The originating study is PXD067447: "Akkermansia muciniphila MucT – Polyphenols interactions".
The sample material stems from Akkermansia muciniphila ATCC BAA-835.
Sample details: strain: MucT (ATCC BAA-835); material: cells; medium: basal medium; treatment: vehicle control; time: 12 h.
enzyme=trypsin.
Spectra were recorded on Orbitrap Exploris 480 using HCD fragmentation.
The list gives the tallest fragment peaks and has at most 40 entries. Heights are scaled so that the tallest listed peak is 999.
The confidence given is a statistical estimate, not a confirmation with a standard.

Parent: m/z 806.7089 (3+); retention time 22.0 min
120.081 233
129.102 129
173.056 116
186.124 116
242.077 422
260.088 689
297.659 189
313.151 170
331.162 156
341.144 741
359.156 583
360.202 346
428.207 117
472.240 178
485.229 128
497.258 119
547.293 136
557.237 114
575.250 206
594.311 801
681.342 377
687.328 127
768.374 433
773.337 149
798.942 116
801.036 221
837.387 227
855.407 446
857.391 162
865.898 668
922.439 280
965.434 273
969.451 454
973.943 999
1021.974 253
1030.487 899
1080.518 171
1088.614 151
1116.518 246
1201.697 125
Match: DGSVICIGKGNEEFNSSSPHGAGR [99%]
Formula: C99H156N32O37S
Monoisotopic mass: 2417.1030 Da
Intensity explained: 91%
Bonds covered: 16 of 23
Protein match: 3'-phosphate/5'-hydroxy nucleic acid ligase (Amuc_0909, B2UQK6)
Location: 278-301
Stretches of unproven order: D1-G2, G10-E13, G21-R24
Annotation:
360.202	y_4
497.258	y_5
594.311	y_6
297.659	y_6^2
681.342	y_7
768.374	y_8
855.407	y_9
428.207	y_9^2
969.451	y_10
485.229	y_10^2
1116.518	y_11
773.337	y_15^2
837.387	y_16^2
865.898	y_17^2
922.439	y_18^2
973.943	y_19^2
1030.487	y_20^2
173.056	b_2
260.088	b_3
359.156	b_4
472.240	b_5
575.250	b_6
857.391	y_17-NH3^2
965.434	y_19-NH3^2
1021.974	y_20-NH3^2
242.077	b_3-H2O
341.144	b_4-H2O
557.237	b_6-H2O
331.162	a_4
801.036	p-NH3^3
186.124	internal GK
120.081	F immonium